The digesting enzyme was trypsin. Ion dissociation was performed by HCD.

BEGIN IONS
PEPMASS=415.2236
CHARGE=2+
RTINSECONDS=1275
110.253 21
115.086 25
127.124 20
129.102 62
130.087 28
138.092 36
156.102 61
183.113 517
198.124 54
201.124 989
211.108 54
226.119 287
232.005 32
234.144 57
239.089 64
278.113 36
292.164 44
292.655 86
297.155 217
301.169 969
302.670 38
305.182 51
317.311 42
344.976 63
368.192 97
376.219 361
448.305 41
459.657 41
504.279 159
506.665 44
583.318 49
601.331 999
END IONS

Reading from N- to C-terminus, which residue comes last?
The residue is lysine (K).

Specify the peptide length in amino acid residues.
Residues: 8.

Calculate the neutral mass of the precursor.
Subtract 1.00728 from the m/z and multiply the result by 2: 828.433 Da.

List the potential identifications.
EVPQAASK
Assignment confidence: 99%

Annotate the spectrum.
129.102 is y1-H2O; 130.087 is y1-NH3; 198.124 is PQ-CO internal; 201.124 is a2; 211.108 is b2-H2O; 226.119 is PQ internal; 234.144 is y2; 292.164 is y6-H2O^2+; 292.655 is y6-NH3^2+; 297.155 is PQA internal; 301.169 is y6^2+; 305.182 is y3; 368.192 is PQAA internal; 376.219 is y4; 504.279 is y5; 583.318 is y6-H2O; 601.331 is y6

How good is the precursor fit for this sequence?
Since the calculated m/z is 415.2243, the error works out to -1.8 ppm.

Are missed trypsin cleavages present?
There are none.

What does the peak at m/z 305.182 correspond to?
The m/z 305.182 peak is y3, meaning the last 3 residues (ASK), charge 1+.

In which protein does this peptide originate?
Protein FAM90A1 (FAM90A1, Q86YD7), residues 239 to 246; number of other genes with the same peptide: 21.